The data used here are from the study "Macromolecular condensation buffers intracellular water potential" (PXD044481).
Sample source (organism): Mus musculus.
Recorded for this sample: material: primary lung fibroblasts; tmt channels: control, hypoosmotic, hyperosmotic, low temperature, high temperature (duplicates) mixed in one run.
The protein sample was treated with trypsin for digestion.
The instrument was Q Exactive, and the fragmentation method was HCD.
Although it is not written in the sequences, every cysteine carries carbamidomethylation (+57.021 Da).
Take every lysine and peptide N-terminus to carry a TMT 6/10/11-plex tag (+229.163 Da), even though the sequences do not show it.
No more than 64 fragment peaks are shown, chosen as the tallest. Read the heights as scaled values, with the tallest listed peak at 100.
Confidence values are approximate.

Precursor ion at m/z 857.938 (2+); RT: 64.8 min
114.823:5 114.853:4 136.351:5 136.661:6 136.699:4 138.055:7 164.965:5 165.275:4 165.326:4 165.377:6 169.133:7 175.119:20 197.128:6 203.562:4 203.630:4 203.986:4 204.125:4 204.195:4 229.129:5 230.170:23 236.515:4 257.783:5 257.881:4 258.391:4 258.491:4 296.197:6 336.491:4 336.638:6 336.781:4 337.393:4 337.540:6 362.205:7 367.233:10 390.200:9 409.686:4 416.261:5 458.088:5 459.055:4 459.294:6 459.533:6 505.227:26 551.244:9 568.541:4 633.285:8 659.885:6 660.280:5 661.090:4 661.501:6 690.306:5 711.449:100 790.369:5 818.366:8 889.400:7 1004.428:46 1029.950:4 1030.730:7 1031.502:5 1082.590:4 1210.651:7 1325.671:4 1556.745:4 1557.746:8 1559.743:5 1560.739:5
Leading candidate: CDQGQADPVVAVAR
Match confidence: very high
PTMs: only the fixed ones; Formula: C68[13C]4H120N21[15N]O24S; Intensity explained: 60%; Cleavages seen: 9 of 13; Protein: Huntingtin (Htt, P42859); Residues: 922-935; Measured neutral mass: 1713.861 Da; Residues whose order the peaks leave open: P8-V10, A11-A13
Identified fragments:
| m/z | ion |
|---|---|
| 175.119 | y1 +R |
| 416.261 | y4 +AVA |
| 711.449 | y7 +PVV |
| 1082.590 | y11 |
| 1210.651 | y12 +Q |
| 1325.671 | y13 +D |
| 390.200 | b1 +C |
| 505.227 | b2 +D |
| 633.285 | b3 +Q |
| 690.306 | b4 +G |
| 818.366 | b5 +Q |
| 889.400 | b6 +A |
| 1004.428 | b7 +D |
| 229.129 | y2-NH3 |
| 362.205 | a1 |
| 790.369 | a5 |
| 169.133 | int. PV-CO |
| 197.128 | int. PV |
| 296.197 | int. PVV |
| 367.233 | int. PVVA |
| 230.170 | intact tag |